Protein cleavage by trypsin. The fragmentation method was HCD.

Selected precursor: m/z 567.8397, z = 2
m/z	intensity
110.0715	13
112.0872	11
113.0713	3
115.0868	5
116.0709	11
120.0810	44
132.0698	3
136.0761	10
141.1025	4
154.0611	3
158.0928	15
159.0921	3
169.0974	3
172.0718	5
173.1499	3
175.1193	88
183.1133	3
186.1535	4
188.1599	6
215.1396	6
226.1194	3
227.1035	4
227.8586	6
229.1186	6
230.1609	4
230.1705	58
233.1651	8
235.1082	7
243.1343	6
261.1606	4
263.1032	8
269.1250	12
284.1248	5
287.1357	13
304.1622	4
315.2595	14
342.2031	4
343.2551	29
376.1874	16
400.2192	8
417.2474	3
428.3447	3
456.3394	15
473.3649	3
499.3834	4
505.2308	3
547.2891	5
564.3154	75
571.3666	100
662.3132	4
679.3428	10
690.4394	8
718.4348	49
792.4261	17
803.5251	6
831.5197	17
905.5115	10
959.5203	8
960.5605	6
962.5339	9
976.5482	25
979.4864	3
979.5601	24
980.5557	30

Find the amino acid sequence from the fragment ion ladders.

Precursor: m/z 567.8397; charge: 2+; neutral mass: 1133.665 Da.

y series from the C-terminal end, starting value H2O + H+ (19.018):
y1 175.1193: +156.1015 = R
y2 304.1622: +129.0429 = E
y3 417.2474: +113.0852 = L/I
y4 564.3154: +147.0680 = F
y5 679.3428: +115.0274 = D
y6 792.4261: +113.0833 = L/I
From the last y ion to the intact peptide (MH+): 342.25 = L/I with the terminal +229.16

For the b series, read from the N-terminus and start from a proton (1.007):
b1 343.2551: +342.2478 = L/I with the terminal +229.16
b2 456.3394: +113.0843 = L/I
b3 571.3666: +115.0272 = D
b4 718.4348: +147.0682 = F
b5 831.5197: +113.0849 = L/I
b6 960.5605: +129.0408 = E
Beyond the last b ion, up to the whole peptide (MH+, less water): 156.10 = R

matched_peptide = (tmt)-LIDFLER; calculated_mass = 1133.665 Da. The steps do not tell L from I, so the letters chosen there are not shown by the ladders.

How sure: 0.99
Fragment matches: 571.3666 is b3, 175.1193 is y1, 564.3154 is y4, 230.1705 is tag ion, 718.4348 is b4, 120.0810 is immonium F, 343.2551 is b1, 831.5197 is b5, 792.4261 is y6, 376.1874 is int IDF, 456.3394 is b2, 158.0928 is y1-17, 315.2595 is a1, 287.1357 is y2-17, 112.0872 is immonium R-17, 679.3428 is y5, 233.1651 is int FL-28, 400.2192 is y3-17, 263.1032 is int DF, 690.4394 is a4, 235.1082 is int DF-28, 229.1186 is int ID, 803.5251 is a5, 243.1343 is int LE, 960.5605 is b6, 215.1396 is int LE-28, 547.2891 is y4-17, 304.1622 is y2, 662.3132 is y5-17, 261.1606 is int FL, 428.3447 is a2, 417.2474 is y3, 505.2308 is int DFLE